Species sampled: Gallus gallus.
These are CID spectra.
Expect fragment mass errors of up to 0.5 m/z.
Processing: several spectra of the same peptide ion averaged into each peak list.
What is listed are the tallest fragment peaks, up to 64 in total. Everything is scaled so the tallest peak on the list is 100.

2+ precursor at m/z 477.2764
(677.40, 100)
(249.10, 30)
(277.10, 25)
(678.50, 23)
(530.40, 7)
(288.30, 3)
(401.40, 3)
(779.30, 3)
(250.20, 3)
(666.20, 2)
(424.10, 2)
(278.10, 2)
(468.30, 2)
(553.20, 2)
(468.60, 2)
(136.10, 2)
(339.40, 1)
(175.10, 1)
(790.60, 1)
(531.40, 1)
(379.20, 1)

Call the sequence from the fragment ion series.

Converting the precursor at m/z 477.2764 (2+) to neutral mass gives 952.538 Da.

y series, read from the C-terminus, beginning at water plus a proton (19.018):
y1 175.10: +156.08 = R
y2 288.30: +113.20 = L/I
y3 401.40: +113.10 = L/I
y4 530.40: +129.00 = E
y5 677.40: +147.00 = F
What is left from the last y ion to MH+: 276.15 = perhaps E + F, or E + M(+15.99), or L/I + Y (order unknown)

We read the b series from the N-terminus, starting from a proton (1.007):
b2 277.10: +276.09 = perhaps E + F, or E + M(+15.99), or L/I + Y (order unknown)
b3 424.10: +147.00 = F
b4 553.20: +129.10 = E
b5 666.20: +113.00 = L/I
b6 779.30: +113.10 = L/I
Mass difference, last b ion to MH+ minus H2O: 156.23 = R

Partial sequence: [276.09 Da]FELLR. L stands for leucine or isoleucine, which have the same mass.

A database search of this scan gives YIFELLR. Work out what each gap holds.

- YI: calculated 276.147, observed 276.09
Total: 952.538 Da calculated, 952.538 Da from the precursor.

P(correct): 99%
Annotated peaks: 175.10 [y1]; 249.10 [a2]; 277.10 [b2]; 288.30 [y2]; 401.40 [y3]; 424.10 [b3]; 530.40 [y4]; 531.40 [y4 13C]; 553.20 [b4]; 666.20 [b5]; 677.40 [y5]; 678.50 [y5 13C]; 779.30 [b6]